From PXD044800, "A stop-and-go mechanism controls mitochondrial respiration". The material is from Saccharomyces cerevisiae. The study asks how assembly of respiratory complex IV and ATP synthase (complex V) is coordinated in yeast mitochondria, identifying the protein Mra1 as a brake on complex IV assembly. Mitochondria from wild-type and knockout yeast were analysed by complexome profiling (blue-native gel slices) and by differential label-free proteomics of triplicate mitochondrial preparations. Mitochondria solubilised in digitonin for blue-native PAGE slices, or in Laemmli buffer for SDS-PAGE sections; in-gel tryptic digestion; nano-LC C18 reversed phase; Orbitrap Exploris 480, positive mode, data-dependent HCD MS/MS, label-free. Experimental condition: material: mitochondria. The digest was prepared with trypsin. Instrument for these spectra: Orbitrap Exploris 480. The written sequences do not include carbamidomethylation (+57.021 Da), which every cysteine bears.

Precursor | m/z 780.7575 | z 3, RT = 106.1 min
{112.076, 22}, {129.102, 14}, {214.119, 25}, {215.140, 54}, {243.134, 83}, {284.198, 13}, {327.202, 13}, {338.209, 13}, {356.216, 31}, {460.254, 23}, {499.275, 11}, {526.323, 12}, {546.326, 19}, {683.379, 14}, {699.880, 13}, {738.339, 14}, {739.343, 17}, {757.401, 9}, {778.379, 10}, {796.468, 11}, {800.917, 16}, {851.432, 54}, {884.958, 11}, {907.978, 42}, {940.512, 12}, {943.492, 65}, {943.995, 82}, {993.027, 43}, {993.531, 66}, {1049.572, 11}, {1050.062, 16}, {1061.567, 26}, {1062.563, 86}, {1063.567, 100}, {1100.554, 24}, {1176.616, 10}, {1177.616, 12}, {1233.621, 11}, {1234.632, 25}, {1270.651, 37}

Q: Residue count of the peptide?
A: Number of residues: 22.

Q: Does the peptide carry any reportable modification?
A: No.

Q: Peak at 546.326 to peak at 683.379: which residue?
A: The difference is 137.053, which corresponds to histidine (H), residue mass 137.059.

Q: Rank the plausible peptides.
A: ELIVAITSDKGLCGSIHSQLAK (confidence 0.99)

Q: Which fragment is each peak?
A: y1-H2O (129.102); a2 (215.140); b2 (243.134); int(IVA) (284.198); b3-H2O (338.209); b3 (356.216); b5 (526.323); y5 (546.326); y6 (683.379); y13 2+ (699.880); y14 2+ (757.401); y7 (796.468); y15 2+ (800.917); y16 2+ (851.432); y17 2+ (907.978); y9 (940.512); y18 2+ (943.492); y18 2+ 13C (943.995); y19 2+ (993.027); y19 2+ 13C (993.531); y20 2+ (1049.572); y10 (1100.554); y12 (1270.651)

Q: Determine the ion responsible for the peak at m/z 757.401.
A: The signal at m/z 757.401 corresponds to y14 2+, namely the last 14 residues (DKGLCGSIHSQLAK), charge 2+.

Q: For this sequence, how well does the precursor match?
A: theoretical_mz=780.7579; error=-0.5 ppm.